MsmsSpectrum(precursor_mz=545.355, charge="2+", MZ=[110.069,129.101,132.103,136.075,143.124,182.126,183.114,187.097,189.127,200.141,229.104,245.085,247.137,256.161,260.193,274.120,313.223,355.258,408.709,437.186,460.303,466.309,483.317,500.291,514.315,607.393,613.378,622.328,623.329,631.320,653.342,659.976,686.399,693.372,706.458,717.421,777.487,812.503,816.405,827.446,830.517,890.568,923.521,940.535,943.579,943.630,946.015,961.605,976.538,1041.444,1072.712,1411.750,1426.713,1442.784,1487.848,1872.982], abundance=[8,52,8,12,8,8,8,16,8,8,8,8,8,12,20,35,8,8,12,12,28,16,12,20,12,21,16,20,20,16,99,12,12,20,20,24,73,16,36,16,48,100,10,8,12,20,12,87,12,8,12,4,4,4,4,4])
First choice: KAIAVFSILK, secure, 99%
Modified residues: none
Calculated monoisotopic mass: 1088.6958 Da
Backbone bonds with an ion: 8 of 9
Measured neutral mass: 1088.695 Da
Residues the ladder does not order: F6-S7
Identified fragments: y1-H2O (129.101), b2-H2O (182.126), b2-NH3 (183.114), b2 (200.141), y2 (260.193), b3 (313.223), b5-NH3 (466.309), y5 (607.393), b6-NH3 (613.378), y6 (706.458), b7 (717.421), y7 (777.487), b8-H2O (812.503), b8 (830.517), y8 (890.568), b9 (943.579), y9 (961.605)

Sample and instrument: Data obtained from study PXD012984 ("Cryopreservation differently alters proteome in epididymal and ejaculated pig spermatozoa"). The sample comes from Sus scrofa domesticus. Recorded for this sample: material: spermatozoa. The protein sample was treated with trypsin for digestion. Acquisition was done on TripleTOF 5600.